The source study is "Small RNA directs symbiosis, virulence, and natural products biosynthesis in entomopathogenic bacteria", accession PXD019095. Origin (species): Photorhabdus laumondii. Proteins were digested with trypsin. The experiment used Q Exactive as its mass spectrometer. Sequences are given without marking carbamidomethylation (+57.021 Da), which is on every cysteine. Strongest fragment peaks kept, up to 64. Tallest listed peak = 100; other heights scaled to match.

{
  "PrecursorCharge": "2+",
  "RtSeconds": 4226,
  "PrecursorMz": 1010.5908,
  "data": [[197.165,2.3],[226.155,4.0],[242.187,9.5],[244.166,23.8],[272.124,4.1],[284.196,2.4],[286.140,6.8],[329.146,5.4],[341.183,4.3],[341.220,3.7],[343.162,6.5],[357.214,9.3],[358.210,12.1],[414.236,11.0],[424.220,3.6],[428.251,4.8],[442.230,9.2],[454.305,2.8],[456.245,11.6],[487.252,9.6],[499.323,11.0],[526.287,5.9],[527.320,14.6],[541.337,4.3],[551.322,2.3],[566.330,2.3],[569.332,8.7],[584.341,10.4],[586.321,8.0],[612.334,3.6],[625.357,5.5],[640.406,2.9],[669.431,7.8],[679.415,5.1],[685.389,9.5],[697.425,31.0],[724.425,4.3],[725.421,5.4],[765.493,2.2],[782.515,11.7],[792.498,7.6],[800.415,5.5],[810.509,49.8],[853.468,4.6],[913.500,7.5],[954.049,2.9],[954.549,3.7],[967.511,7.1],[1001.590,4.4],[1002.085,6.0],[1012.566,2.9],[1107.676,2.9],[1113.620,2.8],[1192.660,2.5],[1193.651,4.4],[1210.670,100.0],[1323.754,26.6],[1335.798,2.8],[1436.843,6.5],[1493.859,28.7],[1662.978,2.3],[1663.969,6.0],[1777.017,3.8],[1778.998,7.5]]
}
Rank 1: LKDGIGLLPTVLDVVENPK
Probability correct: 0.99
Modifications: none
Calculated mass: 2019.1616 Da
Precursor error: +2.7 ppm
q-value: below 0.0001
Protein match: Lipoprotein (GPY51_13010, A0A6L9JT83)
Residues: 157-175
Neutral mass: 2019.167 Da
Residues the ladder does not order: P18-K19
Assigned peaks: 244.166: y2; 358.210: y3; 487.252: y4; 586.321: y5; 685.389: y6; 800.415: y7; 913.500: y8; 1012.566: y9; 1113.620: y10; 1210.670: y11; 1323.754: y12; 1436.843: y13; 1493.859: y14; 1663.969: y16; 1778.998: y17; 954.049: y18^2; 242.187: b2; 357.214: b3; 414.236: b4; 527.320: b5; 584.341: b6; 697.425: b7; 810.509: b8; 1107.676: b11; 1335.798: b13; 1662.978: b16; 1777.017: b17; 226.155: y2-18; 341.183: y3-17; 1192.660: y11-18; 1193.651: y11-17; 566.330: b6-18; 679.415: b7-18; 792.498: b8-18; 499.323: a5; 669.431: a7; 782.515: a8; 1001.590: precursor-18^2; 1002.085: precursor-17^2; 284.196: int. IGL; 286.140: int. DGI; 341.220: int. GIGL; 343.162: int. VEN; 442.230: int. VVEN; 526.287: int. PTVLD; 625.357: int. PTVLDV; 954.549: y18^2 isotope